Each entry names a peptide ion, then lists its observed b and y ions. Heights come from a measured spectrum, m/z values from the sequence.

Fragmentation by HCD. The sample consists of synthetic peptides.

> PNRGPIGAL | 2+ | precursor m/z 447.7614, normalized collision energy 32
132.10 86 y1
203.14 28 y2
212.10 5 b2
213.12 10 b4^2
260.16 5 y3
261.64 14 b5^2
318.18 16 b6^2
346.70 19 b7^2
382.21 12 b8^2
425.23 24 b4
470.30 1 y5
522.28 8 b5
527.32 1 y6
635.36 49 b6
683.42 10 y7
692.38 100 b7
763.42 63 b8
797.46 39 y8

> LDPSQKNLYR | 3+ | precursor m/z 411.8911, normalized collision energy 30
175.12 12 y1
229.12 17 b2
338.18 6 y2
411.24 7 y6^2
451.27 4 y3
454.75 22 y7^2
503.28 100 y8^2
560.79 12 y9^2
565.31 13 y4
693.40 8 y5
821.46 5 y6
908.49 7 y7

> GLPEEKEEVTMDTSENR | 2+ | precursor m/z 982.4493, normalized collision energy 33
175.12 9 y1
289.16 9 y2
606.28 37 y5
784.35 10 y13^2
852.35 17 y7
897.40 100 y15^2
953.40 48 y8
1011.50 10 b9
1052.47 29 y9
1181.51 28 y10
1310.55 39 y11
1438.65 19 y12

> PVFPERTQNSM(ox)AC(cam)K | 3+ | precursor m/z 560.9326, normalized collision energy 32
147.11 12 y1
197.13 57 b2
307.14 11 y2
344.20 12 b3
378.18 5 y3
556.25 4 y9^2
570.29 1 b5
578.79 2 b10^2
620.77 3 y10^2
652.31 2 b11^2
669.30 70 y11^2
742.83 100 y12^2
792.37 24 y13^2

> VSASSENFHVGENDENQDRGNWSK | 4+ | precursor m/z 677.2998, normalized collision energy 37
147.11 70 y1
187.11 100 b2
234.14 88 y2
258.14 7 b3
345.18 2 b4
374.20 23 y6^2
420.22 25 y3
431.71 2 y7^2
450.20 5 y11^3
495.74 4 y8^2
534.27 5 y4
552.76 17 y9^2
591.29 16 y5
617.28 29 y10^2
628.95 11 y16^3
674.80 5 y11^2
675.29 15 b7
677.97 5 y17^3
715.98 4 y18^3
731.82 20 y12^2
747.39 36 y6
759.00 4 y19^3
788.01 12 y20^3
796.34 14 y13^2
817.02 12 y21^3
822.36 2 b8
824.85 87 y14^2
840.70 4 y22^3
862.42 21 y7
869.71 7 y23^3
874.39 59 y15^2
942.91 60 y16^2
959.42 10 b9
990.48 14 y8
1016.45 20 y17^2
1058.45 4 b19^2
1073.47 12 y18^2
1086.96 5 b20^2
1104.52 23 y9
1137.99 3 y19^2
1143.98 3 b21^2
1181.51 5 y20^2
1225.02 5 y21^2
1233.56 16 y10
1348.59 6 y11
1462.63 9 y12
1591.67 4 y13
1602.67 3 b15
1648.69 30 y14
1747.76 8 y15

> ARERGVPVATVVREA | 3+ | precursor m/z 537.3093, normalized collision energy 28
219.10 7 y2
228.15 6 b2
257.15 33 b4^2
285.66 25 b5^2
335.19 63 b6^2
337.70 12 y6^2
357.19 15 b3
373.21 6 y7^2
383.72 15 b7^2
433.25 45 b8^2
468.77 35 b9^2
471.27 68 y9^2
474.27 55 y4
513.29 9 b4
519.30 40 b10^2
568.83 100 b11^2
573.34 48 y5
618.36 55 b12^2
627.37 36 y12^2
669.38 10 b6
674.38 73 y6
691.89 30 y13^2
745.42 90 y7
844.49 14 y8
941.54 33 y9
1097.63 9 y11

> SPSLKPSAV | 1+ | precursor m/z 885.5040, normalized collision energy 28
185.09 12 b2
272.12 26 b3
373.21 18 y4
385.21 62 b4
501.30 28 y5
513.30 100 b5
610.36 6 b6
614.39 6 y6
697.39 6 b7
701.42 7 y7
768.43 24 b8
798.47 3 y8

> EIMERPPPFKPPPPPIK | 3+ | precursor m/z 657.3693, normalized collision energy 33
147.11 33 y1
243.13 21 b2
260.20 2 y2
276.18 4 y5^2
324.71 26 y6^2
330.16 1 b5^2
357.25 13 y3
373.23 100 y7^2
374.17 1 b3
378.69 13 b6^2
427.22 8 b7^2
437.28 4 y8^2
454.30 33 y4
475.74 4 b8^2
551.36 87 y5
607.87 3 y11^2
648.41 62 y6
656.39 4 y12^2
659.32 29 b5
661.85 20 b11^2
710.38 3 b12^2
734.45 2 y13^2
745.46 81 y7
756.37 3 b6
758.90 3 b13^2
798.97 6 y14^2
807.43 2 b14^2
855.96 2 b15^2
864.49 29 y15^2
912.50 5 b16^2
921.03 2 y16^2
950.48 1 b8
1097.54 26 b9
1117.68 2 y10
1225.64 38 b10
1311.78 1 y12

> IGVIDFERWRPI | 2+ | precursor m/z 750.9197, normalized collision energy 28
171.11 4 b2
229.15 16 y2
270.18 16 b3
383.27 3 b4
385.26 3 y3
498.29 3 b5
502.28 83 y7^2
559.79 3 y8^2
571.34 9 y4
616.33 6 y9^2
636.85 73 b10^2
685.37 3 b11^2
694.38 100 y11^2
727.44 13 y5
774.40 4 b7
930.50 6 b8
1118.57 4 y8

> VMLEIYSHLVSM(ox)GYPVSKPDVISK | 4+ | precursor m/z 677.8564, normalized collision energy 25
147.11 4 y1
231.12 34 b2
234.14 3 y2
344.20 5 b3
473.24 4 b4
487.24 3 b8^2
535.32 13 y10^2
543.79 2 b9^2
586.33 4 b5
636.84 2 b11^2
645.36 5 y12^2
654.01 5 y18^3
658.38 4 y6
708.37 12 y19^3
710.35 2 b12^2
718.88 3 y13^2
746.06 22 y20^3
762.39 14 y14^2
789.08 36 y21^3
811.93 5 y15^2
826.77 100 y22^3
870.45 20 y23^3
873.50 3 y8
980.51 3 y18^2
1062.05 3 y19^2
1069.63 11 y10
1086.57 3 b9

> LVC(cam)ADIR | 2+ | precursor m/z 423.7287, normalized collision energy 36
175.12 18 y1
213.16 4 b2
237.64 1 y4^2
288.20 100 y2
317.65 1 y5^2
373.19 1 b3
403.23 5 y3
474.27 7 y4
559.25 1 b5
634.30 33 y5
733.37 7 y6

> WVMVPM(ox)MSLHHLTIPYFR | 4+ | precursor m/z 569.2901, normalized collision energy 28
175.12 8 y1
286.15 22 b2
291.66 44 y4^2
322.19 7 y2
348.20 2 y5^2
417.20 12 b3
485.25 11 y3
516.26 9 b4
523.79 2 y8^2
582.30 100 y4
586.97 72 y14^3
592.32 2 y9^2
619.99 9 y15^3
648.86 7 y10^2
692.38 19 y11^2
695.39 8 y5
757.90 12 y12^2
760.35 6 b6
796.44 24 y6
831.42 6 y13^2
879.94 48 y14^2
909.52 9 y7
929.48 3 y15^2
1046.58 4 y8

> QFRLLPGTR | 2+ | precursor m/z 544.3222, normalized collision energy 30
175.12 79 y1
406.76 10 y7^2
430.24 100 y4
432.24 26 b3
480.29 16 y8^2
543.32 39 y5
656.41 42 y6
658.40 64 b5
812.48 9 b7
913.53 32 b8

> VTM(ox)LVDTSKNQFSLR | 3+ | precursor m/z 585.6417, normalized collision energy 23
175.12 2 y1
201.12 27 b2
288.20 1 y2
325.68 1 y5^2
348.16 10 b3
375.24 4 y3
382.71 1 y6^2
446.75 3 y7^2
461.24 10 b4
490.27 4 y8^2
496.26 1 b9^2
522.30 7 y4
540.79 17 y9^2
553.28 14 b10^2
560.31 7 b5
598.31 45 y10^2
617.31 4 b11^2
647.84 46 y11^2
650.36 2 y5
675.34 2 b6
690.85 1 b12^2
704.38 58 y12^2
734.36 1 b13^2
764.40 5 y6
777.90 100 y13^2
828.42 36 y14^2
863.42 1 b8
892.50 1 y7
991.51 1 b9
1080.58 1 y9
1195.61 1 y10